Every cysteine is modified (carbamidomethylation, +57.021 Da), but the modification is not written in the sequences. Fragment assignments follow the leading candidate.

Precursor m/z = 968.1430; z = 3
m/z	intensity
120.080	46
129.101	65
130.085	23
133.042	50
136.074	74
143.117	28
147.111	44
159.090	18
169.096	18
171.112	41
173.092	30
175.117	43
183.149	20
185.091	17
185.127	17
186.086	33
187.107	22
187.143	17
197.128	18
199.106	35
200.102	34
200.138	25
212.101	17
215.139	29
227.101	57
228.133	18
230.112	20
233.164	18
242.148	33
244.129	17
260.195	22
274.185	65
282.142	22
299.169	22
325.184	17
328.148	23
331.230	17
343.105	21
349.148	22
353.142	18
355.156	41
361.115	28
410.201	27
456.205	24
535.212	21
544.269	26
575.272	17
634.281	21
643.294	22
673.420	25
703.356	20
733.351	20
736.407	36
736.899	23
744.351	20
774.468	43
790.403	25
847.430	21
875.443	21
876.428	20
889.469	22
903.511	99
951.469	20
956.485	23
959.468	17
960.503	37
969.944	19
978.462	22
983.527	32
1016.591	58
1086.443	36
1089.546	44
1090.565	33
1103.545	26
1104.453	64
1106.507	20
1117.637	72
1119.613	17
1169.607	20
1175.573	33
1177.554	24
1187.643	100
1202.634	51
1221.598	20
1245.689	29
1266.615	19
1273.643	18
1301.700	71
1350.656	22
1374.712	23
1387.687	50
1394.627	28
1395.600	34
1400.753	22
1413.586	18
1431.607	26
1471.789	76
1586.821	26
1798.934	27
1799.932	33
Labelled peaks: 129.101 is y1-H2O; 130.085 is y1-NH3; 133.042 is imm C(cam); 147.111 is y1; 173.092 is a2; 260.195 is y2; 328.148 is PET internal; 331.230 is y3; 343.105 is b3-H2O; 355.156 is QPE internal; 361.115 is b3; 456.205 is QPET internal; 673.420 is y6; 736.407 is y13^2+; 774.468 is y7; 903.511 is y8; 1016.591 is y9; 1086.443 is b10-H2O; 1104.453 is b10; 1117.637 is y10; 1245.689 is y11; 1413.586 is b13-H2O; 1431.607 is b13; 1471.789 is y13; 1798.934 is y16; 1799.932 is y16 iso1
Best hit: EACTGEEAKQPETPEQTIETLQTALK
Match probability: 0.90
Mods: only the fixed ones
Explained intensity: 33%
Bond coverage: 12 of 25
Observed mass: 2901.407 Da
Order not fixed by the main ion series: E1-C3, T4-Q10, P11-T13, P14-E15, L21-T23

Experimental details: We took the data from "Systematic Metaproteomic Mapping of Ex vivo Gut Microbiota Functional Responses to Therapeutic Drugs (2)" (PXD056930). Ex vivo fecal microbiota cultured with drugs; proteins trypsin-digested; label-free nanoLC-MS/MS on C18 tip column, 1 h gradient, Orbitrap Exploris 480, DDA top-15 HCD. Recorded for this sample: organism: human gut metagenome; material: feces (ex vivo cultured gut microbiota). Cleaved with trypsin. Acquired on Orbitrap Exploris 480 with HCD.